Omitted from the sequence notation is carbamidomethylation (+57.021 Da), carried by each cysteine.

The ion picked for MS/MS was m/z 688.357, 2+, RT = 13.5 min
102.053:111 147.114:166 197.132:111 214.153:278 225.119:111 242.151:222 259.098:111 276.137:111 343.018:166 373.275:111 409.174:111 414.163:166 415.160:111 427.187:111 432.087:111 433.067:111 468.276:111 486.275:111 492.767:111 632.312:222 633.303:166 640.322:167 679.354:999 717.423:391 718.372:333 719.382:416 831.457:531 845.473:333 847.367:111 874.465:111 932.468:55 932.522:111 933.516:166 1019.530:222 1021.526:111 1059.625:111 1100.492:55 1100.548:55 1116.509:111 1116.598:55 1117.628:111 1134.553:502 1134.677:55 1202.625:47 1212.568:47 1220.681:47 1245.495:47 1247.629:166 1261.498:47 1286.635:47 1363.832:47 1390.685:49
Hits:
1) QLDSSQQDTLIK: 99%
Formula: C57H98N16O23; Calculated mass: 1374.6991 Da; Explained intensity: 44%; Cleavages seen: 9 of 11
Annotation:
  147.114 y1
  214.153 a2
  242.151 b2
  373.275 y3
  427.187 b4-NH3
  679.354 precursor-H2O++
  717.423 y6
  845.473 y7
  932.522 y8
  1019.530 y9
  1116.509 b10
  1134.553 y10
  1212.568 b11-NH3
  1247.629 y11

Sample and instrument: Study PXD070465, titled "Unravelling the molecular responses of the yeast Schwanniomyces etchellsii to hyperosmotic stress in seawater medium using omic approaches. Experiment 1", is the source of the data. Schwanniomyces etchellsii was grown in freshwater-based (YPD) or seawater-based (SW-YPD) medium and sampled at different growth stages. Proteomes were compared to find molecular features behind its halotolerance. Conditions of this sample: organism: Schwanniomyces etchellsii; strain: CECT 11406; material: yeast cells. The protein sample was treated with trypsin for digestion. Mass spectrometer: TripleTOF 6600+.